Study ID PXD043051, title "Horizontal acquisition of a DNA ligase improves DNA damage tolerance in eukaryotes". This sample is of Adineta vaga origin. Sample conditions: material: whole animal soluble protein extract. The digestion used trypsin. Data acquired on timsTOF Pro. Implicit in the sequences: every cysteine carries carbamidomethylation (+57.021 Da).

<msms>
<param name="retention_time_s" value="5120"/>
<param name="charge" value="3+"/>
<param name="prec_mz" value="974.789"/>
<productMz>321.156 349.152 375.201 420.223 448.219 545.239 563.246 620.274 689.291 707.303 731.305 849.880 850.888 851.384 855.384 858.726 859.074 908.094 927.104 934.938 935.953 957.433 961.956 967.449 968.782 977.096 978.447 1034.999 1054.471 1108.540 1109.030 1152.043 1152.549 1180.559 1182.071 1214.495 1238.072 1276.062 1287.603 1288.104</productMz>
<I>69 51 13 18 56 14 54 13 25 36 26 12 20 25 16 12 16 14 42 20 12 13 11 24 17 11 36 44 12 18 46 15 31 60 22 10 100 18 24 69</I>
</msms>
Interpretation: SGGFVDGSFLSGIRPQEYFFHCMAGR
Assignment confidence: 0.90
Modifications: only the fixed ones | Chemical formula: C131H188N36O37S2 | Bond coverage: 10 of 25 | Order not shown by the fragments: S1-F4, G12-I13, R14-F20, H21-R26
Peak assignments: 731.305 y6, 849.880 y13(2+), 934.938 y15(2+), 978.447 y16(2+), 1034.999 y17(2+), 1108.540 y18(2+), 1152.043 y19(2+), 1180.559 y20(2+), 1238.072 y21(2+), 1287.603 y22(2+), 349.152 b4, 448.219 b5, 563.246 b6, 620.274 b7, 707.303 b8, 967.449 b10, 1054.471 b11, 545.239 b6-18, 689.291 b8-18, 321.156 a4, 420.223 a5, 968.782 prec-18(3+), 1152.549 y19(2+) iso1, 1288.104 y22(2+) iso1